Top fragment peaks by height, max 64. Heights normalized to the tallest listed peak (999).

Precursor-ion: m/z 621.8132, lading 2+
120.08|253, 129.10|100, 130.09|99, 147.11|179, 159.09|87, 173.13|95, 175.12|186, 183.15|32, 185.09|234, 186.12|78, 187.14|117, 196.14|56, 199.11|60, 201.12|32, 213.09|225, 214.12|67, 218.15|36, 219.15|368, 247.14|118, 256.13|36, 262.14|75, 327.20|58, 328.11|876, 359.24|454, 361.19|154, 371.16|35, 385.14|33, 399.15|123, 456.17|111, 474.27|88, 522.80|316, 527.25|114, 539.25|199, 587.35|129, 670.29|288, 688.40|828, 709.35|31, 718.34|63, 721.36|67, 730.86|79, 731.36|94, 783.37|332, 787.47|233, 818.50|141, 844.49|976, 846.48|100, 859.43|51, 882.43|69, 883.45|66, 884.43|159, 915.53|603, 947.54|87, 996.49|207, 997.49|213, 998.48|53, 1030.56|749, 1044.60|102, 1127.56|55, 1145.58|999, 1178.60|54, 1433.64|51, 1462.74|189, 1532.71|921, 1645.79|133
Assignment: PDDAGVTLDALR (highly likely, 90%)
Chemical formula: C52H87N15O20
Theoretical neutral mass: 1241.6252 Da
Matched intensity: 53%
Source protein: Plastin-3 (LOC113498282, A0A7E5W093)
Cleavage: one end was not made by the enzyme
Residues whose order the peaks leave open: A10-L11
Peak labels:
173.13 int(VT-CO)
175.12 y1
185.09 a2
201.12 int(VT)
213.09 b2
328.11 b3
359.24 y3
371.16 a4
399.15 b4
456.17 b5
474.27 y4
587.35 y5
688.40 y6
787.47 y7
844.49 y8
915.53 y9
1030.56 y10
1145.58 y11

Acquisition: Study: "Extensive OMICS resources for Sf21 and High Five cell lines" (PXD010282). Organisms in this study: Spodoptera frugiperda and Trichoplusia ni. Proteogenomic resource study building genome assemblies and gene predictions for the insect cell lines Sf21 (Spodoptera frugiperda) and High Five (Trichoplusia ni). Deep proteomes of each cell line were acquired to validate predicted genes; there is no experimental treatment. Experimental condition: strain: High Five; material: cells; extract: tryptic peptides, high pH reversed-phase prefractionated; method: MaxQuant Andromeda peak list, HCD FTMS. Proteins were cut into peptides with trypsin. Note that fragments of known charge are reported as if singly charged.